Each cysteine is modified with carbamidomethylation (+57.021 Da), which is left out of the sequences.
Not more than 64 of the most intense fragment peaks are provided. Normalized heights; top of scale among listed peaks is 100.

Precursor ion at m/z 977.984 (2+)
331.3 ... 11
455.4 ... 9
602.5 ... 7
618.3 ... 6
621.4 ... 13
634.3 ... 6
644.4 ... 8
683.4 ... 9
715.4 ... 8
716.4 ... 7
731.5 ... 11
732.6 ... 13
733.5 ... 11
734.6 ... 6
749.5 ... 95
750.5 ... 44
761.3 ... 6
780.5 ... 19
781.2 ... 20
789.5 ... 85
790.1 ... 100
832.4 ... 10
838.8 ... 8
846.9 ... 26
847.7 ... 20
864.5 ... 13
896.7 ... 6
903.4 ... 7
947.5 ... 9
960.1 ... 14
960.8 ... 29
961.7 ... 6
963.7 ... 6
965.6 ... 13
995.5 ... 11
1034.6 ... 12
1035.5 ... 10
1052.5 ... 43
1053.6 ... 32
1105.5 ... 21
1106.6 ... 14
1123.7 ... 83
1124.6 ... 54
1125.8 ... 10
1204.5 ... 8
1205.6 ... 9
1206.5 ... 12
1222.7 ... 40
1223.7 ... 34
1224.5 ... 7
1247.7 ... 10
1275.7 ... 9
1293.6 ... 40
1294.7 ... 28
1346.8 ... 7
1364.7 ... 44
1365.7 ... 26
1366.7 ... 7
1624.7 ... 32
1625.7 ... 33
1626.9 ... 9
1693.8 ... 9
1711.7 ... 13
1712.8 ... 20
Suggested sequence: YVDGGVAAVASTDFRDSPK - near certain, 99%
Mods: none
Molecular formula: C85H131N23O30
Calculated mass: 1953.9432 Da
Bond coverage: 16 of 18
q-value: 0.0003
Measured neutral mass: 1953.953 Da
Fragment annotation:
331.3 ... 11 <y3>
455.4 ... 9 <?>
602.5 ... 7 <y5>
618.3 ... 6 <?>
621.4 ... 13 <?>
634.3 ... 6 <a7>
644.4 ... 8 <b7-H2O>
683.4 ... 9 <?>
715.4 ... 8 <b8-H2O>
716.4 ... 7 <?>
731.5 ... 11 <y6-H2O>
732.6 ... 13 <y14^2>
733.5 ... 11 <?>
734.6 ... 6 <?>
749.5 ... 95 <y6>
750.5 ... 44 <y6 isotope>
761.3 ... 6 <y15^2>
780.5 ... 19 <y16-H2O^2>
781.2 ... 20 <?>
789.5 ... 85 <y16^2>
790.1 ... 100 <?>
832.4 ... 10 <b9>
838.8 ... 8 <?>
846.9 ... 26 <y17^2>
847.7 ... 20 <?>
864.5 ... 13 <y7>
896.7 ... 6 <y18^2>
903.4 ... 7 <b10>
947.5 ... 9 <y8-H2O>
960.1 ... 14 <?>
960.8 ... 29 <?>
961.7 ... 6 <?>
963.7 ... 6 <?>
965.6 ... 13 <y8>
995.5 ... 11 <?>
1034.6 ... 12 <y9-H2O>
1035.5 ... 10 <y9-H2O isotope>
1052.5 ... 43 <y9>
1053.6 ... 32 <y9 isotope>
1105.5 ... 21 <y10-H2O>
1106.6 ... 14 <y10-H2O isotope>
1123.7 ... 83 <y10>
1124.6 ... 54 <y10 isotope>
1125.8 ... 10 <?>
1204.5 ... 8 <y11-H2O>
1205.6 ... 9 <y11-NH3>
1206.5 ... 12 <b13>
1222.7 ... 40 <y11>
1223.7 ... 34 <y11 isotope>
1224.5 ... 7 <?>
1247.7 ... 10 <?>
1275.7 ... 9 <y12-H2O>
1293.6 ... 40 <y12>
1294.7 ... 28 <y12 isotope>
1346.8 ... 7 <y13-H2O>
1364.7 ... 44 <y13>
1365.7 ... 26 <y13 isotope>
1366.7 ... 7 <?>
1624.7 ... 32 <b16>
1625.7 ... 33 <b16 isotope>
1626.9 ... 9 <?>
1693.8 ... 9 <b17-H2O>
1711.7 ... 13 <b17>
1712.8 ... 20 <?>

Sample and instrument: Bacteroid proteomes of near isogenic Rhizobium leguminosarum strains were compared between pea nodules (bv. viciae A34) and common bean nodules (bv. phaseoli 4292). Absolute protein abundance was measured with a Hi3 spike-in standard, using three biological replicates each run three times. The proteins had been digested by trypsin. Mass spectrometer LTQ Orbitrap, fragmentation CID. Low-resolution MS/MS; allow 0.5 m/z on fragment masses.